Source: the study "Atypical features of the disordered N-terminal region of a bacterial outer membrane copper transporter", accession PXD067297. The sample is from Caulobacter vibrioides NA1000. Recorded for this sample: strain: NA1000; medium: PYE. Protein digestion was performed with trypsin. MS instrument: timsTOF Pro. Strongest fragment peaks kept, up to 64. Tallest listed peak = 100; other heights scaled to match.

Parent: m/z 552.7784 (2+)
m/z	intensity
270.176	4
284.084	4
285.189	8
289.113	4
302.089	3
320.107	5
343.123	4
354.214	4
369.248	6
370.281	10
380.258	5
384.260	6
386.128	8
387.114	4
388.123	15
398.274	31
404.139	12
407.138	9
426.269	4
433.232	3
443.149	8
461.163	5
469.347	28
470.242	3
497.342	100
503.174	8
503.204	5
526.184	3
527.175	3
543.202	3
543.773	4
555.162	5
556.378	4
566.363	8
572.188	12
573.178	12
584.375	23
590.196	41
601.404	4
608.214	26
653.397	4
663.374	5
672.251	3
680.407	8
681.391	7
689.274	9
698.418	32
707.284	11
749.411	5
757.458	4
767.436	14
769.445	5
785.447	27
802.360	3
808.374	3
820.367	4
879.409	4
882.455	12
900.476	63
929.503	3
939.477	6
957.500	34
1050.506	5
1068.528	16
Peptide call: KGVLVSNSDGE
Reliability: 0.99
Modifications: none
Elemental formula: C45H77N13O19
Monoisotopic mass: 1103.5459 Da
Error: -3.3 ppm
Bond coverage: 8 of 10
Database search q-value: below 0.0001
Species: Caulobacter vibrioides
Termini: one end was not made by the enzyme
Stretches of unproven order: K1-V3
Peaks accounted for:
320.107	y_3
407.138	y_4
608.214	y_6
707.284	y_7
820.367	y_8
285.189	b_3
398.274	b_4
497.342	b_5
584.375	b_6
698.418	b_7
785.447	b_8
900.476	b_9
957.500	b_10
503.174	y_5-H2O
590.196	y_6-H2O
689.274	y_7-H2O
802.360	y_8-H2O
566.363	b_6-H2O
680.407	b_7-H2O
681.391	b_7-NH3
767.436	b_8-H2O
882.455	b_9-H2O
939.477	b_10-H2O
470.242	b_10-H2O^2
370.281	a_4
469.347	a_5
556.378	a_6
757.458	a_8
929.503	a_10
543.773	precursor-H2O^2
289.113	int. SNS
369.248	int. GVLV
404.139	int. SNSD